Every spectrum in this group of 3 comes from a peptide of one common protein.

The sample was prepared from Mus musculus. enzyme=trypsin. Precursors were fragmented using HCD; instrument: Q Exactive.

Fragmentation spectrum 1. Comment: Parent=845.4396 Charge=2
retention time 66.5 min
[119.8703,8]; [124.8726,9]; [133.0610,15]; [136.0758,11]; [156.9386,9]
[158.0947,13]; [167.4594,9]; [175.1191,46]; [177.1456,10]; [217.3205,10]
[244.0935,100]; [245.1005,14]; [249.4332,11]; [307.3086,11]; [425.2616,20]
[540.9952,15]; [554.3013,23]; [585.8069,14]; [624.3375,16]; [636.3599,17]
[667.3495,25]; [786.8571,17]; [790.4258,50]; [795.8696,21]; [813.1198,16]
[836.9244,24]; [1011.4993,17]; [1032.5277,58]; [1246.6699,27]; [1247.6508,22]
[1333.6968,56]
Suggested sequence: DQLSTLNQHVEHLR (very strong, 99%)
Fragment annotation:
[119.8703,8] <?>; [124.8726,9] <?>; [133.0610,15] <?>; [136.0758,11] <?>; [156.9386,9] <?>
[158.0947,13] <y1-NH3>; [167.4594,9] <?>; [175.1191,46] <y1>; [177.1456,10] <?>; [217.3205,10] <?>
[244.0935,100] <b2>; [245.1005,14] <?>; [249.4332,11] <?>; [307.3086,11] <?>; [425.2616,20] <y3>
[540.9952,15] <?>; [554.3013,23] <y4>; [585.8069,14] <?>; [624.3375,16] <?>; [636.3599,17] <?>
[667.3495,25] <y11^2+>; [786.8571,17] <?>; [790.4258,50] <y6>; [795.8696,21] <?>; [813.1198,16] <?>
[836.9244,24] <parent-NH3^2+>; [1011.4993,17] <?>; [1032.5277,58] <y8>; [1246.6699,27] <y10>; [1247.6508,22] <?>
[1333.6968,56] <y11>

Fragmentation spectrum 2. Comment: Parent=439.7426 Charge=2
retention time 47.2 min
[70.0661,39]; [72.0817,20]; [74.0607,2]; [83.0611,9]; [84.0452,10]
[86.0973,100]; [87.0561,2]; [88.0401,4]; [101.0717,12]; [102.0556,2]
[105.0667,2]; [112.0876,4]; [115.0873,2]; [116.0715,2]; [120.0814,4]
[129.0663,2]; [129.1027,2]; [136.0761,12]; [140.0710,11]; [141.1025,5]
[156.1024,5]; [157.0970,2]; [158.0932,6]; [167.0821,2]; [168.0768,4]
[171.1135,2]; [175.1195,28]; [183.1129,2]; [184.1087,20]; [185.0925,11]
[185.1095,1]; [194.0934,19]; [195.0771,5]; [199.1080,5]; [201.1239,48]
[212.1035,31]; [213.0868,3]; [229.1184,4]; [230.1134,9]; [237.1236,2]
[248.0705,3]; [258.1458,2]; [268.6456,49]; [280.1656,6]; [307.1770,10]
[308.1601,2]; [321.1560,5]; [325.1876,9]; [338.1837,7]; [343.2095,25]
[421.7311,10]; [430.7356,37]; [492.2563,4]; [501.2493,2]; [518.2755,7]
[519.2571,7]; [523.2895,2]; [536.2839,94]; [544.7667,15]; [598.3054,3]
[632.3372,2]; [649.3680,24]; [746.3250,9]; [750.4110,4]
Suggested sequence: QTLPTYR (very strong, 99%)
Fragment annotation:
[70.0661,39] <imm P>; [72.0817,20] <?>; [74.0607,2] <imm T>; [83.0611,9] <?>; [84.0452,10] <imm Q-NH3>
[86.0973,100] <imm L/I>; [87.0561,2] <?>; [88.0401,4] <?>; [101.0717,12] <a1>; [102.0556,2] <?>
[105.0667,2] <?>; [112.0876,4] <imm R-NH3>; [115.0873,2] <?>; [116.0715,2] <?>; [120.0814,4] <?>
[129.0663,2] <?>; [129.1027,2] <?>; [136.0761,12] <imm Y>; [140.0710,11] <?>; [141.1025,5] <?>
[156.1024,5] <?>; [157.0970,2] <?>; [158.0932,6] <y1-NH3>; [167.0821,2] <?>; [168.0768,4] <?>
[171.1135,2] <internal PT-CO>; [175.1195,28] <y1>; [183.1129,2] <?>; [184.1087,20] <?>; [185.0925,11] <?>
[185.1095,1] <?>; [194.0934,19] <?>; [195.0771,5] <?>; [199.1080,5] <internal PT>; [201.1239,48] <?>
[212.1035,31] <b2-H2O>; [213.0868,3] <b2-NH3>; [229.1184,4] <?>; [230.1134,9] <b2>; [237.1236,2] <?>
[248.0705,3] <?>; [258.1458,2] <?>; [268.6456,49] <y4^2+>; [280.1656,6] <?>; [307.1770,10] <?>
[308.1601,2] <?>; [321.1560,5] <y2-NH3>; [325.1876,9] <y5^2+>; [338.1837,7] <y2>; [343.2095,25] <?>
[421.7311,10] <?>; [430.7356,37] <parent-H2O^2+>; [492.2563,4] <?>; [501.2493,2] <?>; [518.2755,7] <y4-H2O>
[519.2571,7] <y4-NH3>; [523.2895,2] <b5-H2O>; [536.2839,94] <y4>; [544.7667,15] <?>; [598.3054,3] <?>
[632.3372,2] <y5-NH3>; [649.3680,24] <y5>; [746.3250,9] <?>; [750.4110,4] <y6>

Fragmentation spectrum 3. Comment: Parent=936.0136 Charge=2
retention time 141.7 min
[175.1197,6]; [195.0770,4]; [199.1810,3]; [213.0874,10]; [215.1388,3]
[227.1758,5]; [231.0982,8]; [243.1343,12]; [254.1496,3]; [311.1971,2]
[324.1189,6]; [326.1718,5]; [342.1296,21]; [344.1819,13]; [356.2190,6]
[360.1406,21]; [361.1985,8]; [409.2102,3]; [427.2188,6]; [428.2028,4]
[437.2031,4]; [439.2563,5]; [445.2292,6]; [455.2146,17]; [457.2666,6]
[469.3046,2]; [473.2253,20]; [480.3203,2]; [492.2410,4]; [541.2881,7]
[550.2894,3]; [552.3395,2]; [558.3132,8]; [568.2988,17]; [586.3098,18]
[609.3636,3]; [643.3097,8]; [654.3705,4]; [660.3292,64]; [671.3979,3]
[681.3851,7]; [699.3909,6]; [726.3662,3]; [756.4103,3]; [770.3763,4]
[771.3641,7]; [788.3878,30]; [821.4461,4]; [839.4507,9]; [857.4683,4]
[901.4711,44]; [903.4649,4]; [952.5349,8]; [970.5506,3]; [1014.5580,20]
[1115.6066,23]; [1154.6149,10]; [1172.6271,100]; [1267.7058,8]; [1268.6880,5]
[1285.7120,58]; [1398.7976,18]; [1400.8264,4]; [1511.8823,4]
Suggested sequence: ETELLLGTLLQPAMWR (very strong, 99%)
Fragment annotation:
[175.1197,6] <y1>; [195.0770,4] <?>; [199.1810,3] <internal LL-CO>; [213.0874,10] <b2-H2O>; [215.1388,3] <internal TL>
[227.1758,5] <internal LL>; [231.0982,8] <b2>; [243.1343,12] <internal EL>; [254.1496,3] <?>; [311.1971,2] <?>
[324.1189,6] <?>; [326.1718,5] <internal TEL-H2O>; [342.1296,21] <b3-H2O>; [344.1819,13] <internal TEL>; [356.2190,6] <internal ELL>
[360.1406,21] <b3>; [361.1985,8] <y2>; [409.2102,3] <?>; [427.2188,6] <?>; [428.2028,4] <?>
[437.2031,4] <?>; [439.2563,5] <?>; [445.2292,6] <a4>; [455.2146,17] <b4-H2O>; [457.2666,6] <internal TELL>
[469.3046,2] <internal ELLL>; [473.2253,20] <b4>; [480.3203,2] <?>; [492.2410,4] <y3>; [541.2881,7] <?>
[550.2894,3] <?>; [552.3395,2] <?>; [558.3132,8] <a5>; [568.2988,17] <b5-H2O>; [586.3098,18] <b5>
[609.3636,3] <?>; [643.3097,8] <y5-NH3>; [654.3705,4] <?>; [660.3292,64] <y5>; [671.3979,3] <a6>
[681.3851,7] <b6-H2O>; [699.3909,6] <b6>; [726.3662,3] <?>; [756.4103,3] <b7>; [770.3763,4] <?>
[771.3641,7] <y6-NH3>; [788.3878,30] <y6>; [821.4461,4] <?>; [839.4507,9] <b8-H2O>; [857.4683,4] <b8>
[901.4711,44] <y7>; [903.4649,4] <?>; [952.5349,8] <b9-H2O>; [970.5506,3] <b9>; [1014.5580,20] <y8>
[1115.6066,23] <y9>; [1154.6149,10] <y10-H2O>; [1172.6271,100] <y10>; [1267.7058,8] <y11-H2O>; [1268.6880,5] <y11-NH3>
[1285.7120,58] <y11>; [1398.7976,18] <y12>; [1400.8264,4] <?>; [1511.8823,4] <y13>

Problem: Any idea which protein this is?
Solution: Undifferentiated embryonic cell transcription factor 1 (Utf1, Q6J1H4).

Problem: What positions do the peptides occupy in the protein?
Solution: ETELLLGTLLQPAMWR (67-82), QTLPTYR (90-96), DQLSTLNQHVEHLR (296-309).

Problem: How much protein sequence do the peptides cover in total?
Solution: 37 of 339 amino acid residues (11%).